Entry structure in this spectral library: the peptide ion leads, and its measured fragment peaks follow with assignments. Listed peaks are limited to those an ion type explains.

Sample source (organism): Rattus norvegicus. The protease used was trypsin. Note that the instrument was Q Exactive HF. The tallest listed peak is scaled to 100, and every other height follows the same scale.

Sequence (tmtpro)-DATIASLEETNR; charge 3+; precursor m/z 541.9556
173.1285	13.5 SL-28 internal
175.1189	13.0 y1
201.1234	4.2 SL internal
272.1355	6.2 y2-17
390.2097	14.9 y3
420.2414	15.3 b1
491.2786	23.6 b2
501.2424	4.1 y4-18
519.2522	28.8 y4
564.3312	9.3 a3
574.3156	50.3 b3-18
592.3262	100.0 b3
630.2844	9.3 y5-18
648.2949	63.1 y5
677.4149	6.4 a4
687.3998	12.8 b4-18
705.4105	36.0 b4
761.3789	23.6 y6
776.4474	12.5 b5
830.4000	4.1 y7-18
845.4688	20.6 b6-18
848.4105	48.8 y7
863.4795	8.7 b6
901.4351	10.2 y8-18
919.4480	31.0 y8
Certainty: 99%